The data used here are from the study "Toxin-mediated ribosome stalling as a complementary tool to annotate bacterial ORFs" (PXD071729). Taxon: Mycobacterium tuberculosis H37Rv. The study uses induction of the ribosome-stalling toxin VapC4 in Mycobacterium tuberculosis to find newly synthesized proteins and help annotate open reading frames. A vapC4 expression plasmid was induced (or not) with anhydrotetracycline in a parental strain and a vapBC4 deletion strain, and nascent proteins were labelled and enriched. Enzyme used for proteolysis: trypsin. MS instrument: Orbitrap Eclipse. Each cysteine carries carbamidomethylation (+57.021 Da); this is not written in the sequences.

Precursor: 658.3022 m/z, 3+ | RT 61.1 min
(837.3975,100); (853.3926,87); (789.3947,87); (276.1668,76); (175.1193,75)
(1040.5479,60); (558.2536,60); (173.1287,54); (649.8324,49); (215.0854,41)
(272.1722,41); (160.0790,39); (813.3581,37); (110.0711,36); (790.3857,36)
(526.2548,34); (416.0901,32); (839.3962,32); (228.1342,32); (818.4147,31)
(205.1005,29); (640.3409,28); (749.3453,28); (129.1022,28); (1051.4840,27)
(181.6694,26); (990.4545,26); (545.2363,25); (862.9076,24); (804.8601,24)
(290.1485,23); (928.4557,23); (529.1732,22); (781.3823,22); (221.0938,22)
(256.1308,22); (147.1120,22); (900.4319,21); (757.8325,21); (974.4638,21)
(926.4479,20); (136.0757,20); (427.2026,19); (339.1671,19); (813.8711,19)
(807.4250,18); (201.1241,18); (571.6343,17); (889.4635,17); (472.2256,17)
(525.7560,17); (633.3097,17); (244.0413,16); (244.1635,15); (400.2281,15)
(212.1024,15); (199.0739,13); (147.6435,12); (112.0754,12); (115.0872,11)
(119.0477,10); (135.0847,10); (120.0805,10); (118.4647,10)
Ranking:
1. MTVQSSVSYHPYEM[Oxidation]AAR (50%)
2. M[Oxidation]TVQSSVSYHPYEMAAR (5%)
3. another sequence or form (45%)
Same sequence; the site is what is uncertain.
Observed mass: 1971.885 Da
Peaks accounted for under the best match:
* 110.0711 = immonium H
* 136.0757 = immonium Y
* 175.1193 = y(1)
* 205.1005 = a(2)
* 215.0854 = b(2)-H2O
* 400.2281 = y(4)-CH4SO
* 427.2026 = y(7)^2
* 789.3947 = y(7)-CH4SO
* 853.3926 = y(7)
* 926.4479 = y(8)-CH4SO
* 990.4545 = y(8)